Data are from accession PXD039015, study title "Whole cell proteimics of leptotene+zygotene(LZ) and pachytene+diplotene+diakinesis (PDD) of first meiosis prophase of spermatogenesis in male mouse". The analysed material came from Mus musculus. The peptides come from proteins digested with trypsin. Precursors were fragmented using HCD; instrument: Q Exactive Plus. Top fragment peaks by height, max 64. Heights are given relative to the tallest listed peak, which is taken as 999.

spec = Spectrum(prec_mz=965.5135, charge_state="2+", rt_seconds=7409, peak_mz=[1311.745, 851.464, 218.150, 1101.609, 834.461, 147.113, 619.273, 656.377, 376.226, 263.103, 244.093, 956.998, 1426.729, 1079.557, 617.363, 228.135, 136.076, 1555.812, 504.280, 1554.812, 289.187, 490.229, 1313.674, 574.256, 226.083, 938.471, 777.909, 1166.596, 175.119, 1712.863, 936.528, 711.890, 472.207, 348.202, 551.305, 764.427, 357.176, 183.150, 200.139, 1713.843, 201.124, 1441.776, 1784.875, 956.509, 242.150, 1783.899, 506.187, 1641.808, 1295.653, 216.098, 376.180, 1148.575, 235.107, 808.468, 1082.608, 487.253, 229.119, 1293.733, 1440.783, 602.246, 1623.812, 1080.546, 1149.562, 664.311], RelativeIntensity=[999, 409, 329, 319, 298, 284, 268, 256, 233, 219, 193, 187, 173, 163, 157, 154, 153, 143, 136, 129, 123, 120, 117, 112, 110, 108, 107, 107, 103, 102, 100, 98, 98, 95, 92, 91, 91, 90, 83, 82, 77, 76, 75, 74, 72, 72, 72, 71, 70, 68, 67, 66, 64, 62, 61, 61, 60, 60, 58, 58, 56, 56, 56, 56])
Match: FDLNEPLHLSFLQSAAK, 99%
Molecular formula: C89H136N22O26 | Monoisotopic mass: 1928.9996 Da | Share of listed intensity explained: 87% | Bonds covered: 13 of 16 | Source protein: Ubiquitin-like modifier-activating enzyme 6 (Uba6, Q8C7R4) | Protein positions: 747-763 | Protein's organism: Mus musculus | Order not shown by the fragments: F1-D2, P6-L7, H8-L9
Ion assignments: 147.113 y1, 218.150 y2, 289.187 y3, 376.226 y4, 504.280 y5, 617.363 y6, 764.427 y7, 851.464 y8, 1101.609 y10, 551.305 y10++, 1311.745 y12, 656.377 y12++, 1440.783 y13, 834.461 y15++, 263.103 b2, 376.180 b3, 490.229 b4, 619.273 b5, 1079.557 b9, 1166.596 b10, 1313.674 b11, 1426.729 b12, 1554.812 b13, 777.909 b13++, 1641.808 b14, 1712.863 b15, 1783.899 b16, 200.139 y2-H2O, 201.124 y2-NH3, 487.253 y5-NH3, 1293.733 y12-H2O, 711.890 y13-H2O++, 602.246 b5-NH3, 1148.575 b10-H2O, 1149.562 b10-NH3, 1295.653 b11-H2O, 1623.812 b14-H2O, 235.107 a2, 956.509 precursor-H2O++, 956.998 precursor-NH3++, 216.098 QS internal, 226.083 NE-H2O internal, 228.135 LN internal, 229.119 DL internal, 242.150 LQ internal, 244.093 NE internal, 348.202 PLH internal, 357.176 LNE internal, 472.207 DLNE internal, 1441.776 y13 M+1, 1555.812 b13 M+1